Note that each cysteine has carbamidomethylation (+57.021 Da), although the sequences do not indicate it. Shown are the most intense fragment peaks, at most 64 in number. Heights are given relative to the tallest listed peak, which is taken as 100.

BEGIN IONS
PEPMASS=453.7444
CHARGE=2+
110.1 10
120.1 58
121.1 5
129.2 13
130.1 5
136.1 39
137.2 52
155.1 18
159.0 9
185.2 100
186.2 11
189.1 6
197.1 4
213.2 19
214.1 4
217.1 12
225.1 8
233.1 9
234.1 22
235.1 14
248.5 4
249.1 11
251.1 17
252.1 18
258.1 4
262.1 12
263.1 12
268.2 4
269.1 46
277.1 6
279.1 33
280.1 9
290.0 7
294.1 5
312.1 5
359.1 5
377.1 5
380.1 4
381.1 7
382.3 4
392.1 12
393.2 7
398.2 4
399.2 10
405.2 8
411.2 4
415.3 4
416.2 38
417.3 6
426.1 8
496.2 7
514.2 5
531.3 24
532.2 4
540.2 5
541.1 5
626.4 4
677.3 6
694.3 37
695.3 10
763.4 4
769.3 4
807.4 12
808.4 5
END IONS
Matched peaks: 155.1 -> y1, 269.1 -> y2, 416.2 -> y3, 531.3 -> y4, 694.3 -> y5, 807.4 -> y6, 213.2 -> b2, 137.2 -> y1-18, 251.1 -> y2-18, 252.1 -> y2-17, 398.2 -> y3-18, 399.2 -> y3-17, 514.2 -> y4-17, 677.3 -> y5-17, 185.2 -> a2, 120.1 -> imm(F), 136.1 -> imm(Y), 417.3 -> y3 iso1, 532.2 -> y4 iso1, 695.3 -> y5 iso1, 808.4 -> y6 iso1
Likeliest peptide: VLYDFNK[Label:13C(6)15N(2)] (confident, 99%)
Modified residues: a heavy SILAC label on K7
Monoisotopic mass: 905.4738 Da
Intensity explained: 61%
Bonds covered: 6 of 6
Observed mass: 905.474 Da

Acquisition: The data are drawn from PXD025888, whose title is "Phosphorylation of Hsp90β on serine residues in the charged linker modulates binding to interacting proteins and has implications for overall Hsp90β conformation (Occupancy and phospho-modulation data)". Sample origin: Homo sapiens. Instrument: Orbitrap Fusion. The fragment scans are low resolution (about ±0.5 m/z).